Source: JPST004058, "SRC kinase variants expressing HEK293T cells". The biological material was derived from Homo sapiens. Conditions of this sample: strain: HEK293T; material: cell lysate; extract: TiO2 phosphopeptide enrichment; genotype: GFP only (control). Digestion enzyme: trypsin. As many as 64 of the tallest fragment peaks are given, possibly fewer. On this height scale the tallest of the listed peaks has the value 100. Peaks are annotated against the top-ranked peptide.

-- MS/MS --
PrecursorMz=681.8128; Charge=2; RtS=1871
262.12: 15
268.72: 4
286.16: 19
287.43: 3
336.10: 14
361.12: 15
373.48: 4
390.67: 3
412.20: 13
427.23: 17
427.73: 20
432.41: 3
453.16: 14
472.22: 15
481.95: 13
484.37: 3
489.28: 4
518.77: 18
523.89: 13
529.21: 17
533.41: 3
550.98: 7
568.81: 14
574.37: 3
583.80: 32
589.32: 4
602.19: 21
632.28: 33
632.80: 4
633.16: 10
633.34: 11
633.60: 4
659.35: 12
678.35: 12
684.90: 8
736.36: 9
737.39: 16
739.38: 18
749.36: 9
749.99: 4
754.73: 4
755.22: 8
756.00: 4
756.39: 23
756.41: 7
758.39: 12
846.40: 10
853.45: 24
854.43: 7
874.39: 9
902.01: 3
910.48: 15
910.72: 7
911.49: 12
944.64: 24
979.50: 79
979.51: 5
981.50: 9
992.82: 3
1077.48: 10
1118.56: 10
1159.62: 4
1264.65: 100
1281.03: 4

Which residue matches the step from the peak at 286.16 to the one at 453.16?
The separation is 167.00, consistent with serine (S) with phosphorylation at residue mass 167.00.

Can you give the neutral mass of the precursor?
That works out to 1361.611 Da: (m/z − 1.00728) × 2.

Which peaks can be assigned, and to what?
  979.50 y10-H3PO4
  632.28 y11++
  853.45 y8
  286.16 b2
  739.38 y7-NH3
  427.23 y8++
  910.48 y9
  472.22 y4-NH3
  453.16 b3
  412.20 b4-H3PO4
  659.35 y6
  1077.48 y10
  846.40 a8
  874.39 b8
  756.41 y7

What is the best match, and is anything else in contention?
1) VWS(+79.97)GPPAVGQER (near certain)

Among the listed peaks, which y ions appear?
y6, y7, y8, y9, y10 and y11.

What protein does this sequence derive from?
Rabenosyn-5 (RBSN, Q9H1K0), residues 599 to 610.

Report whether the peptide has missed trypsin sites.
It has none.